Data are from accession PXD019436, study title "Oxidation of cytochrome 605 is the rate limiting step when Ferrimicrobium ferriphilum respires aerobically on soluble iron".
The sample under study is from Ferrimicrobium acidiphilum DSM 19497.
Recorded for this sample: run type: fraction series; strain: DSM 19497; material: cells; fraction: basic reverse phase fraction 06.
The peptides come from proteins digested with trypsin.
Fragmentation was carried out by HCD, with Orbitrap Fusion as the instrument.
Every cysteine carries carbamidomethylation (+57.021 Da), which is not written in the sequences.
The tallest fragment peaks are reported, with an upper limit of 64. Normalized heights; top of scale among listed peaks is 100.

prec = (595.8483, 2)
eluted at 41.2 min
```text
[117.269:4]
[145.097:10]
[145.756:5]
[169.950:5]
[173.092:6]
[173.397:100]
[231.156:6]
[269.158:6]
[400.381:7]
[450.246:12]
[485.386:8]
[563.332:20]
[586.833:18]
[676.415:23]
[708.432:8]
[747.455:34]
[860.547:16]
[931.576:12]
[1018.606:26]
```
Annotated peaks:
mz,ion
450.25,y(3)
563.33,y(4)
676.42,y(5)
747.46,y(6)
860.55,y(7)
931.58,y(8)
1018.61,y(9)
173.09,b(2)
145.10,a(2)
Top candidate: TASALALLFQR
Posterior probability: 99%
Elemental formula: C54H91N15O15; Precursor mass error: +0.1 ppm; Matched intensity: 49%; Bond coverage: 7 of 10; Protein's organism: Ferrimicrobium acidiphilum; Precursor neutral mass: 1189.682 Da; Order not shown by the fragments: T1-A2, F9-R11